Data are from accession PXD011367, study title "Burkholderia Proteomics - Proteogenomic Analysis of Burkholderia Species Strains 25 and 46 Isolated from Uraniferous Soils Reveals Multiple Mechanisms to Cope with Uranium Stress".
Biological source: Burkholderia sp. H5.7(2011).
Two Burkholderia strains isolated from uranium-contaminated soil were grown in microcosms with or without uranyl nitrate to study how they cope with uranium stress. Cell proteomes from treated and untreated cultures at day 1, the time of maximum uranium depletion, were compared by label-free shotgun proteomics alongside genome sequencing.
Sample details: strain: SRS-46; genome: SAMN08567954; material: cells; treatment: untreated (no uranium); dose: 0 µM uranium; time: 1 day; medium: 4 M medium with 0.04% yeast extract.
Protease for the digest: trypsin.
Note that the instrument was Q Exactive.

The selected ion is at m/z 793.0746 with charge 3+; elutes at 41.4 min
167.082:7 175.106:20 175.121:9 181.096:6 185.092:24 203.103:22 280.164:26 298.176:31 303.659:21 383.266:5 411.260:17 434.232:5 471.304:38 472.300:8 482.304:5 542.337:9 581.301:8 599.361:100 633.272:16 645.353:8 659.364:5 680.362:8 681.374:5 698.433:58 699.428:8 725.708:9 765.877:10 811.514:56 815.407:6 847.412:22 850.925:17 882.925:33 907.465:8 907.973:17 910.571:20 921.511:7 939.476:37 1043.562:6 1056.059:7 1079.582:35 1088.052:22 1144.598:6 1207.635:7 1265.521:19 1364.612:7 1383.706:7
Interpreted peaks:
ion	m/z
a2	175.106
y1	175.121
b2-H2O	185.092
b2	203.103
internal PSI-H2O	280.164
internal PSI	298.176
internal PSII	411.260
y4	471.304
y5	542.337
y6	599.361
y7	698.433
y20^3	725.708
y14^2	765.877
y8	811.514
y15^2	847.412
y16^2	882.925
y9	910.571
y17^2	939.476
y20-CH4SO^2	1056.059
y20^2	1088.052
y13	1383.706
Matches:
  TTPSIIAYM(+15.99)DDNEVLVGAPAKR, secure
Calculated monoisotopic mass: 2376.1995 Da
Error: +1.0 ppm
Neutral mass: 2376.202 Da
Residues whose order the peaks leave open: P3-I5, D10-E13, P19-K21